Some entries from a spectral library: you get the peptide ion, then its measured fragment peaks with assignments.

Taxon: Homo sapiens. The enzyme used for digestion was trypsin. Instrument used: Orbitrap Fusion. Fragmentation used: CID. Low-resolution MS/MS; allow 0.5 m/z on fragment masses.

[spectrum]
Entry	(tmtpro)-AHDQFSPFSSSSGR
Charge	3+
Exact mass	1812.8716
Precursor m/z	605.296
# mz	Abundance	Annotation
314.8	0.131	b3++
323.1	0.153
364.7	0.102
378.7	0.999	b4++
412.8	0.271	y8++
418.2	0.085
429.5	0.148
438.2	0.279
438.8	0.102
443.5	0.111
452.4	0.666	b5++
454.4	0.086
456.4	0.132	y9++
478.4	0.146
481.8	0.124
486.7	1.000
487.4	0.356
493.3	0.108	y5
495.9	0.664	b6++
513.3	0.145	b2
544.4	0.083	b7++
547.2	0.251
548.4	0.109
567.9	0.091
569.4	0.127
575.0	0.083
578.8	0.129
580.3	0.332	y6
581.1	0.108
583.3	0.130
584.4	0.266
587.5	0.166
589.8	0.187
593.7	0.490	y11++
596.2	0.243
597.0	0.126
597.7	0.089
599.3	0.364	precursor-H2O+++
628.4	0.130	b3
629.3	0.080
640.6	0.090
655.5	0.086
661.7	0.088
662.7	0.132
668.6	0.150
690.1	0.080
727.4	0.118	y7
748.2	0.087
755.0	0.086
824.5	0.972	y8
825.4	0.425	y8 isotope
828.7	0.146
829.7	0.232
830.6	0.107
911.4	0.464	y9
912.4	0.180	y9 isotope
990.4	0.137	b6
1051.6	0.089
1052.6	0.094
1053.7	0.149
1054.6	0.197
1055.6	0.183
1058.5	0.173	y10
1059.5	0.089	y10 isotope
Assignment confidence: near certain

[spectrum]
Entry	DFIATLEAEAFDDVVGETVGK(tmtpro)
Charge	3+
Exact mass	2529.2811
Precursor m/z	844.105
# mz	Abundance	Annotation
451.3	0.102	y1
508.4	0.836	y2
509.3	0.134	y2 isotope
607.4	0.076	y3
661.6	0.044
708.4	0.047	y4
735.8	0.038
771.1	0.068	y12++
790.4	0.045	b7
795.1	0.037
797.6	0.044
800.7	0.036
805.2	0.055
811.7	0.041
813.0	0.038
819.1	0.050	b15++
820.0	0.045
820.9	0.040
826.6	0.155	y13-H2O++
827.6	0.045
830.4	0.048
834.0	0.044
835.5	0.044	y13++
853.9	0.047
861.4	0.074	b8
862.5	0.050	b8 isotope
871.1	0.061	y14++
873.2	0.040
885.6	0.037
899.3	0.045
905.3	0.051
906.1	0.044
907.0	0.044
912.4	0.040
916.4	0.051
922.1	0.037
926.5	0.038
934.7	0.039
936.2	0.038
944.4	0.048
945.4	0.051
948.2	0.053
953.8	0.127	b18-H2O++
960.0	0.038
962.7	0.107	b18++
976.2	0.043
980.3	0.038
984.3	0.039
990.6	0.094	b9
991.5	0.058	b9 isotope
994.2	0.077
1003.2	1.000	b19-H2O++
1004.0	0.343
1011.9	0.046
1012.6	0.144
1015.4	0.039
1040.7	0.091	b20++
1041.7	0.037
1042.7	0.041	y17++
1061.5	0.072	b10
1062.6	0.057	b10 isotope
1078.4	0.043
1208.6	0.044	b11
1638.0	0.037
Assignment confidence: near certain